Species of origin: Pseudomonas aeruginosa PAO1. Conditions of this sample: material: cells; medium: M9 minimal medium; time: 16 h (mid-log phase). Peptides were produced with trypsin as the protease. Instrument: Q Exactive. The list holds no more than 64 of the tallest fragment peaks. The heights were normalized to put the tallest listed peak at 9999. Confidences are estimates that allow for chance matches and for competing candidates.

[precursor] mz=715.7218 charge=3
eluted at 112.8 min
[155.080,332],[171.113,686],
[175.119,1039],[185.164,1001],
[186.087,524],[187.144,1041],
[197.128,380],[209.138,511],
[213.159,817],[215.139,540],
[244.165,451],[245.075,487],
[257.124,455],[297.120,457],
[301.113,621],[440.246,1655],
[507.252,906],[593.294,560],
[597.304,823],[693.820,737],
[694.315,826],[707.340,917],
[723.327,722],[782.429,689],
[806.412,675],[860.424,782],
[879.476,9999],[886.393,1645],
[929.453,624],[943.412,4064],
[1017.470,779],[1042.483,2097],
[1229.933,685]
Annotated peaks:
  175.119 y1
  879.476 y8
  440.246 y8++
  171.113 b2
  782.429 b8
  257.124 int(QGA)
  301.113 int(DGQ)
First choice: LGEQGALLDGQALPATGHQIR (low, 60%)